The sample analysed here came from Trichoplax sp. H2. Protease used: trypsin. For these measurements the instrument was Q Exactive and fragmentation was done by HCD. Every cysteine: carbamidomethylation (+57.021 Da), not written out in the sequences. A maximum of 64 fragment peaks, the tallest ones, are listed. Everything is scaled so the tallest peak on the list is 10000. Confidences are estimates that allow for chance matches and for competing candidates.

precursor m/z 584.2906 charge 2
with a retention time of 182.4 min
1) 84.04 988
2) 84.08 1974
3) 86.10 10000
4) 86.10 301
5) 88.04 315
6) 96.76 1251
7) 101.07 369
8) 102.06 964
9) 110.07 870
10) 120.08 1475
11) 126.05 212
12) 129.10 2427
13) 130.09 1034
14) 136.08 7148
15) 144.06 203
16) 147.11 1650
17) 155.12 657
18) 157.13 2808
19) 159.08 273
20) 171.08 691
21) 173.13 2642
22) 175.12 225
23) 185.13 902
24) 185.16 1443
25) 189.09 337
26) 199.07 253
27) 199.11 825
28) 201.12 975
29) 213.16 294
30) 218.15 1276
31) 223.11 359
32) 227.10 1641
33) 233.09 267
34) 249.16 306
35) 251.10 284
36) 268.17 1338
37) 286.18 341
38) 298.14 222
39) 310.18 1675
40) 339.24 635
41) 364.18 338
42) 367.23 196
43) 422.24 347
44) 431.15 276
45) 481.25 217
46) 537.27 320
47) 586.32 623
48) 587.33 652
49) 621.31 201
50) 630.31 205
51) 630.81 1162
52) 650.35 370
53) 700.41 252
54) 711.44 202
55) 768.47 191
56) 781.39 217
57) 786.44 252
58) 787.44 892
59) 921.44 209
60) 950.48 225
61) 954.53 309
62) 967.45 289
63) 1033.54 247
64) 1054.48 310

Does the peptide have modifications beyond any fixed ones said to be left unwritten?
None to report.

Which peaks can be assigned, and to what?
| m/z | ion |
|---|---|
| 84.04 | imm Q-NH3 |
| 84.08 | imm K-NH3 |
| 86.10 | imm L/I |
| 88.04 | imm D |
| 101.07 | imm Q |
| 120.08 | imm F |
| 129.10 | y1-H2O |
| 130.09 | y1-NH3 |
| 147.11 | y1 |
| 173.13 | a2 |
| 201.12 | b2 |
| 298.14 | b3-H2O |
| 422.24 | y3 |
| 537.27 | y4 |
| 650.35 | y5 |
| 781.39 | y6 |
| 967.45 | y8 |
| 1054.48 | y9 |

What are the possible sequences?
LSDAMLDFQK
Confidence: 0.99